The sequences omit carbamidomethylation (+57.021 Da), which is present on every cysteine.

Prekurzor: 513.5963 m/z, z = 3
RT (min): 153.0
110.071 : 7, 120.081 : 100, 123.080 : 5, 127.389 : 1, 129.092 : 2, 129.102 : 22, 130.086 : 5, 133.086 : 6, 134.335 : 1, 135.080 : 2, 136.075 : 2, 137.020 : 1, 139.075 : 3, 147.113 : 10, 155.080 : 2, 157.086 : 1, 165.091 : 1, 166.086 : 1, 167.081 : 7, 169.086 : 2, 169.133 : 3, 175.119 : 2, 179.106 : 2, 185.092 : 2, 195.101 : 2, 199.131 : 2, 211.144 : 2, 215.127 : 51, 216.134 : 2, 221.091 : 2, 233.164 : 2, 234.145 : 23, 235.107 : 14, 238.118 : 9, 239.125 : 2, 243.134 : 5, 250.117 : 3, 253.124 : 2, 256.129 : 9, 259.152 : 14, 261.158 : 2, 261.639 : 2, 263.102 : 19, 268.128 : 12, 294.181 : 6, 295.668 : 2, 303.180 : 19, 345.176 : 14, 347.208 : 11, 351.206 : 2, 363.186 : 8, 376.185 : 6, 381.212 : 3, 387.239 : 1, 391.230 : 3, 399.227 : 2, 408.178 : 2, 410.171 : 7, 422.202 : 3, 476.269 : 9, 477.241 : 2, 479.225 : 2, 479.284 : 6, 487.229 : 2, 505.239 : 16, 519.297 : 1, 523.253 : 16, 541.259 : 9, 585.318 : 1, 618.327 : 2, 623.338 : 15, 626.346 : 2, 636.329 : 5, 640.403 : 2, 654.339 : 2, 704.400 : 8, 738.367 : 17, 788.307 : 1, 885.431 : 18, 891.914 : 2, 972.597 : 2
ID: PSAPSTLFDFLESK 99%
Mods: none
Calculated mass: 1537.7664 Da
Error: +0.4 ppm
Matched intensity: 60%
Backbone bonds with an ion: 10 of 13
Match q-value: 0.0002
Protein match: Tudor domain-containing protein 3 (Tdrd3, Q91W18)
Protein positions: 360-373
Neutral mass: 1537.767 Da
Fragment ions: 120.08 Imm-F; 234.15 y2; 129.10 y1-H2O; 263.10 int. FD; 885.43 y7; 738.37 y6; 523.25 b6-H2O; 623.34 y5; 235.11 int. FD-CO; 345.18 y3-H2O; 147.11 y1; 238.12 b3-H2O; 541.26 b6; 476.27 y4; 256.13 b3; 363.19 y3; 167.08 b2-H2O; 410.17 int. FDF; 376.19 int. LFD; 130.09 y1-NH3; 243.13 int. LE; 636.33 b7-H2O; 422.20 b5-H2O; 233.16 int. LF-CO; 216.13 y2-H2O; 654.34 b7; 261.16 int. LF; 185.09 b2; 626.35 a7

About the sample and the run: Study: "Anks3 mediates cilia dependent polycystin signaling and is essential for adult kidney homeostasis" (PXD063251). The origin of the sample is Mus musculus. Sample conditions: strain: Pkd1 flox/flox; Pax8rtTA; TetOCre; material: primary kidney cell culture; extract: anti-Anks3 immunoprecipitate, 75 kDa gel band. Protein cleavage by trypsin. Measurements were performed with Q Exactive Plus as the instrument.